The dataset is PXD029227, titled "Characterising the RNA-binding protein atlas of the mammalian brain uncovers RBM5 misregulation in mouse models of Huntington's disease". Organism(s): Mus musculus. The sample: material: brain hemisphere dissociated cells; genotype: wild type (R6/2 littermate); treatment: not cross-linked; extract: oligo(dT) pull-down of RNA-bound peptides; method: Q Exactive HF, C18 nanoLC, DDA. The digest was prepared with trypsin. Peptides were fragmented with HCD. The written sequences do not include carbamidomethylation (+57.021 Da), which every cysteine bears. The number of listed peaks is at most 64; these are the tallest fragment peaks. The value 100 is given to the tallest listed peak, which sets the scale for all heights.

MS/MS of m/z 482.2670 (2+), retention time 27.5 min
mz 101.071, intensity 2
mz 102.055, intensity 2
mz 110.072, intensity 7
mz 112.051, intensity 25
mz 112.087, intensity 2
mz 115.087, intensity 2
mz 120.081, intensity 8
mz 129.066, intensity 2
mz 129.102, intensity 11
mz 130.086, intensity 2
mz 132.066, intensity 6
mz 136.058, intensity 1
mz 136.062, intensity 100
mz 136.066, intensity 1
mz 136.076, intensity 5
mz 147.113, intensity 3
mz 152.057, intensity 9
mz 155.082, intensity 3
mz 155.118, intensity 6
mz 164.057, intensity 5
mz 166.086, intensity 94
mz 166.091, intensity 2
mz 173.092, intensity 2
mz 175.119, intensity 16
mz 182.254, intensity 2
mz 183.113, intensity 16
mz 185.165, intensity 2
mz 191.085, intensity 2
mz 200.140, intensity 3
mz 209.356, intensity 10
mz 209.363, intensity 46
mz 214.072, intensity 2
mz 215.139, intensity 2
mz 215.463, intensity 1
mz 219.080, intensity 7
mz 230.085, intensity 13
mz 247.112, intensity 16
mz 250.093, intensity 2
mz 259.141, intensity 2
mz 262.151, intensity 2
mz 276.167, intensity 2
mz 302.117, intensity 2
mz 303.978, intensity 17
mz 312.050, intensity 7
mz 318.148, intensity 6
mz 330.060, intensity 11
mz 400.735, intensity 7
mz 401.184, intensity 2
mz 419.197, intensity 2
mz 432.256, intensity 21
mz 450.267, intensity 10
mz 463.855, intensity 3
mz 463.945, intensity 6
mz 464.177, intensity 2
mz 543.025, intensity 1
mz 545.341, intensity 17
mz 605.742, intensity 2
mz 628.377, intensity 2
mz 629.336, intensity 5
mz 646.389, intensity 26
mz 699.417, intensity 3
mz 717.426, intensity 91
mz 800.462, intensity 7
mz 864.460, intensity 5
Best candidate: VM(ox)ATIGVTR (99%)
Calculated mass: 962.5219 Da
Precursor mass error: -2.5 ppm
Intensity explained: 35%
Cleavages seen: 7 of 8
Measured neutral mass: 962.519 Da
Order not shown by the fragments: G6-V7
Ion assignments: 175.119 y1 +R, 276.167 y2 +T, 432.256 y4 +GV, 545.341 y5 +I, 646.389 y6 +T, 717.426 y7 +A, 864.460 y8 +M(ox), 247.112 b2 +VM(ox), 318.148 b3 +A, 419.197 b4 +T, 259.141 y2-NH3, 628.377 y6-H2O, 699.417 y7-H2O, 800.462 y8-CH4SO, 183.113 b2-CH4SO, 401.184 b4-H2O, 450.267 precursor-CH4SO^2, 112.087 immonium R-NH3